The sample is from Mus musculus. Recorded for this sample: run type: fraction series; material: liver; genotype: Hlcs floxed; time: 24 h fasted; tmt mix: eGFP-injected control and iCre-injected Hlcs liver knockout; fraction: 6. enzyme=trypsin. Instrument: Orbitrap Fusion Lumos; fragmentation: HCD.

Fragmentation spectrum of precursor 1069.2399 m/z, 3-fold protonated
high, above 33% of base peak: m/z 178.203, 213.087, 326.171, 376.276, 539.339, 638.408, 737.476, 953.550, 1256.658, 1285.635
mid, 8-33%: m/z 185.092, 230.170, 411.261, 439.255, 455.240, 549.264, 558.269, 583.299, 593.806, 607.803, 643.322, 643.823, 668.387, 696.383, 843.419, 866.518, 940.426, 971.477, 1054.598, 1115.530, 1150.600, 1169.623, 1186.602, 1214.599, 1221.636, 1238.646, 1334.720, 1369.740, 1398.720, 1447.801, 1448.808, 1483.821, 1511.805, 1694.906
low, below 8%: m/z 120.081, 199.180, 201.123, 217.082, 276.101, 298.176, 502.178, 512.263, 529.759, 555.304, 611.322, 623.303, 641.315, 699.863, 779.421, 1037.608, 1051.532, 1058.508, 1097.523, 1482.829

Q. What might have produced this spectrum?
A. GLFHGAIM[+15.9949]QSGVALLPDLISDTSEVVYK[+229.1629] (prob. 99%)

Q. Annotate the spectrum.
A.
376.276: y1+
539.339: y2+
638.408: y3+
737.476: y4+
866.518: y5+
953.550: y6+
1054.598: y7+
1169.623: y8+
1256.658: y9+
1369.740: y10+
1482.829: y11+
1694.906: y13+
455.240: b4+
512.263: b5+
583.299: b6+
696.383: b7+
843.419: b8+
971.477: b9+
1058.508: b10+
529.759: b10++
1115.530: b11+
558.269: b11++
1214.599: b12+
607.803: b12++
1285.635: b13+
643.322: b13++
1398.720: b14+
699.863: b14++
1511.805: b15+
1238.646: y9-H2O+
779.421: b8-CH4SO+
1051.532: b11-CH4SO+
1097.523: b11-H2O+
549.264: b11-H2O++
1150.600: b12-CH4SO+
1221.636: b13-CH4SO+
1334.720: b14-CH4SO+
1447.801: b15-CH4SO+
555.304: a6+
668.387: a7+
1186.602: a12+
185.092: PD-CO internal
201.123: IS internal
213.087: PD internal
217.082: DT internal
276.101: M[+15.9949]Q internal
326.171: LPD internal
439.255: LLPD internal
641.315: PDLISD internal
120.081: Imm-F
230.170: whole tag
643.823: b13++ isotope
1448.808: b15-CH4SO+ isotope
1483.821: y11+ isotope

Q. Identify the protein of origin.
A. Pyrethroid hydrolase Ces2a (Ces2a, Q8QZR3), residues 244 to 271.

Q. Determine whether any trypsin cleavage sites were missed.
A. Count: 0.

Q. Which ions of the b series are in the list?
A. b4, b5, b6, b7, b8, b9, b10, b11, b12, b13, b14 and b15.